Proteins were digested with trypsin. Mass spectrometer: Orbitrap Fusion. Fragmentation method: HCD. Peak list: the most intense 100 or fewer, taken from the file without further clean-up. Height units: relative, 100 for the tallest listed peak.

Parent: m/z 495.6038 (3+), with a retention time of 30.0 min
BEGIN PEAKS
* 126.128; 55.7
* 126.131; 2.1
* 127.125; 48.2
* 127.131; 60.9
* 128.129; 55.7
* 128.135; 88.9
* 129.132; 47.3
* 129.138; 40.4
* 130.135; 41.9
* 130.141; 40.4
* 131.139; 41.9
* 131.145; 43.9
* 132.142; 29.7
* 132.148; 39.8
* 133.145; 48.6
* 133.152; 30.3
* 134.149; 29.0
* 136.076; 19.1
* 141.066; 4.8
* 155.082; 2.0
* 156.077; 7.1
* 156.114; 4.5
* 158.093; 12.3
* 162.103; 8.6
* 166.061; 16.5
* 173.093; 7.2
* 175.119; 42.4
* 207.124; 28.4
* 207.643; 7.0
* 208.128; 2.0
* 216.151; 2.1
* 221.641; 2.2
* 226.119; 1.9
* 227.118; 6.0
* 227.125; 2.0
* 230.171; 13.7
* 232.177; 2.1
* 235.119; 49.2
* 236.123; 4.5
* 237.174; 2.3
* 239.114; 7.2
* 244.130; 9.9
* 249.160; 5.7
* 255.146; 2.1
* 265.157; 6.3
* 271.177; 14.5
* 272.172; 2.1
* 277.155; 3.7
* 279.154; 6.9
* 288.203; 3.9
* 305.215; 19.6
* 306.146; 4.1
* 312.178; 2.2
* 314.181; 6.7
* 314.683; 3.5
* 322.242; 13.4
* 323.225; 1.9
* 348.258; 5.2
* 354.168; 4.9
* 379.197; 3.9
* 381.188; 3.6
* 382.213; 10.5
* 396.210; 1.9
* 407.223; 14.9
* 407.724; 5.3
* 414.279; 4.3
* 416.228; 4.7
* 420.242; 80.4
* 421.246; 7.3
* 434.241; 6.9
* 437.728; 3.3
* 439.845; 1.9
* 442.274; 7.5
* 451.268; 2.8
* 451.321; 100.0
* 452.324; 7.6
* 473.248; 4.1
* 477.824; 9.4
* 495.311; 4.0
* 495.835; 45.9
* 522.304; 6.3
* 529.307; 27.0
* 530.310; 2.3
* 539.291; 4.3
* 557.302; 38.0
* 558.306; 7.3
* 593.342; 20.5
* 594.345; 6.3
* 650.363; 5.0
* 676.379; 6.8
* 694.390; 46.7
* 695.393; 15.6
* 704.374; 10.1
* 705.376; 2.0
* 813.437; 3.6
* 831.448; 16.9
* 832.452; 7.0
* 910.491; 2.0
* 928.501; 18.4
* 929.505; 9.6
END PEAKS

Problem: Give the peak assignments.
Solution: {"175.119": "y1", "288.203": "y2", "451.268": "y3", "522.304": "y4", "593.342": "y5", "694.390": "y6", "831.448": "y7", "416.228": "y7(2+)", "928.501": "y8", "420.242": "b1", "557.302": "b2", "279.154": "b2(2+)", "396.210": "b4(2+)", "158.093": "y1-17", "271.177": "y2-17", "434.241": "y3-17", "676.379": "y6-18", "813.437": "y7-18", "407.223": "y7-18(2+)", "910.491": "y8-18", "539.291": "b2-18", "437.728": "b5-18(2+)", "473.248": "b6-18(2+)", "529.307": "a2", "155.082": "int. TA-18", "173.093": "int. TA", "207.124": "int. HP-28", "226.119": "int. TAA-18", "235.119": "int. HP", "239.114": "int. HT", "244.130": "int. TAA", "249.160": "int. YL-28", "277.155": "int. YL", "306.146": "int. AAY", "381.188": "int. HTAA", "136.076": "imm. Y", "305.215": "tag ion", "126.128": "reporter", "126.131": "reporter", "127.125": "reporter", "127.131": "reporter", "128.129": "reporter", "128.135": "reporter", "129.132": "reporter", "129.138": "reporter", "130.135": "reporter", "130.141": "reporter", "131.139": "reporter", "131.145": "reporter", "132.142": "reporter", "132.148": "reporter", "133.145": "reporter", "133.152": "reporter", "134.149": "reporter", "208.128": "int. HP-28 M+1", "236.123": "int. HP M+1", "407.724": "y7-18(2+) M+1", "421.246": "b1 M+1", "530.310": "a2 M+1", "558.306": "b2 M+1", "594.345": "y5 M+1", "695.393": "y6 M+1", "832.452": "y7 M+1", "929.505": "y8 M+1"}

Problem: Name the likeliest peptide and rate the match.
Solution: [TMTpro]-DHPHTAAYLR (confident, 99%)